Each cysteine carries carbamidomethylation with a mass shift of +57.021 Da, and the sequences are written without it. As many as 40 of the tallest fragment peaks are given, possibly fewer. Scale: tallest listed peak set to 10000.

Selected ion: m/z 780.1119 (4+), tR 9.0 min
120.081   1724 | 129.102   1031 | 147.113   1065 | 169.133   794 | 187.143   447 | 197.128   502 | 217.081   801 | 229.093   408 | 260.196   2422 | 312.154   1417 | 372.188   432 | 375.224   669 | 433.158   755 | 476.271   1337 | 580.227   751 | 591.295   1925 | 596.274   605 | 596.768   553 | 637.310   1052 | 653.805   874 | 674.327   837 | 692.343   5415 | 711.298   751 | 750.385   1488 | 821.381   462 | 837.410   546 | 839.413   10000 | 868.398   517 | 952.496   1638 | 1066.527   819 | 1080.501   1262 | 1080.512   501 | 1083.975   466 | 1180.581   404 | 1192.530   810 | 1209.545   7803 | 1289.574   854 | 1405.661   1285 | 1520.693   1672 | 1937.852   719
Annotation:
147.113  y1
260.196  y2
375.224  y3
476.271  y4
591.295  y5
692.343  y6
839.413  y7
952.496  y8
1066.527  y9
1180.581  y10
372.188  b3
637.310  b5
750.385  b6
837.410  b7
1080.501  b9
1209.545  b10
653.805  b11^2+
1405.661  b12
1520.693  b13
868.398  b15^2+
1937.852  b17
129.102  y1-H2O
674.327  y6-H2O
1192.530  b10-NH3
596.274  b10-H2O^2+
596.768  b10-NH3^2+
1289.574  b11-NH3
169.133  internal PV-CO
197.128  internal PV
217.081  internal SE
229.093  internal NN
312.154  internal PVD
433.158  internal TDTD
120.081  immonium F
Proposed sequence: NKEQHLSENEPVDTNSDNNLFTDTDLK (prob. 0.99)
Share of listed intensity explained: 94%
Cleavages seen: 20 of 26
Measured neutral mass: 3116.418 Da
Order taken from the database: N1-E3, Q4-H5, E8-N9, T14-N15, S16-D17

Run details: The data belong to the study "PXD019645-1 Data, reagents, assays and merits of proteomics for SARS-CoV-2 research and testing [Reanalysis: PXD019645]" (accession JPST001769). Protease for the digest: trypsin. The spectra were recorded on Orbitrap Fusion Lumos.